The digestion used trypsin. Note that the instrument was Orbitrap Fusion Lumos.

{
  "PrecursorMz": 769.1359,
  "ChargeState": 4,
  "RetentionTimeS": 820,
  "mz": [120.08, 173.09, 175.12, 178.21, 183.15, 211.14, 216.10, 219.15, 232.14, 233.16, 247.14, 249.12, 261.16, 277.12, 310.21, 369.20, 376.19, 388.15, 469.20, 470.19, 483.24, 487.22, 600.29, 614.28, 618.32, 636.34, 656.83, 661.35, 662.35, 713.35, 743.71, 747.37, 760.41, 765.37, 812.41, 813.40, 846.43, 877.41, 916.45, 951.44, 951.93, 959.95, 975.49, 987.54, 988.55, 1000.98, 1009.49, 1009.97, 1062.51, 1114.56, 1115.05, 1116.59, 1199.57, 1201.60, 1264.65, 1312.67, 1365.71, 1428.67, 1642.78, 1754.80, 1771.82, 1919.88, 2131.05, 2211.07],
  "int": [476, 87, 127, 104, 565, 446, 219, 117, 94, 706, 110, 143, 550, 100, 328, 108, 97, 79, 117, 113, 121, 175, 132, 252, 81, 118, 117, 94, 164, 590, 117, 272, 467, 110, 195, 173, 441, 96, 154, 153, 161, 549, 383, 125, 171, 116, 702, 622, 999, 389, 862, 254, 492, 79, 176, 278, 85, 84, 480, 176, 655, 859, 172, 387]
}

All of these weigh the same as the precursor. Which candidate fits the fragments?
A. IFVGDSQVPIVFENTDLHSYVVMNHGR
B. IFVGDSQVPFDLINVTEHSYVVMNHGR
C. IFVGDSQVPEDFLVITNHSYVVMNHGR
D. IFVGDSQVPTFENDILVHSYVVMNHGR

A fits best. Matching the b and y ions to the spectrum gives 22 for A, 17 for B, 16 for C and 16 for D.

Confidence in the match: 0.99
Matched peaks: [(120.08, "F immonium"), (175.12, "y1"), (183.15, "int(PI-CO)"), (211.14, "int(PI)"), (216.10, "int(SQ)"), (219.15, "int(FV-CO)"), (232.14, "y2"), (233.16, "a2"), (247.14, "int(FV)"), (249.12, "int(FE-CO)"), (261.16, "b2"), (277.12, "int(FE)"), (310.21, "int(VPI)"), (369.20, "y3"), (376.19, "int(VFE)"), (388.15, "int(GDSQ)"), (483.24, "y4"), (600.29, "y10(2+)"), (614.28, "y5"), (656.83, "y11(2+)"), (713.35, "y6"), (747.37, "b7"), (812.41, "y7"), (846.43, "b8"), (877.41, "y15-H2O(2+)"), (951.44, "y16-NH3(2+)"), (959.95, "y16(2+)"), (975.49, "y8"), (1000.98, "y17-NH3(2+)"), (1009.49, "y17(2+)"), (1062.51, "y9"), (1114.56, "y19(2+)"), (1199.57, "y10"), (1312.67, "y11"), (1642.78, "y14"), (1754.80, "y15-NH3"), (1771.82, "y15"), (2131.05, "y18"), (2211.07, "y19-NH3")]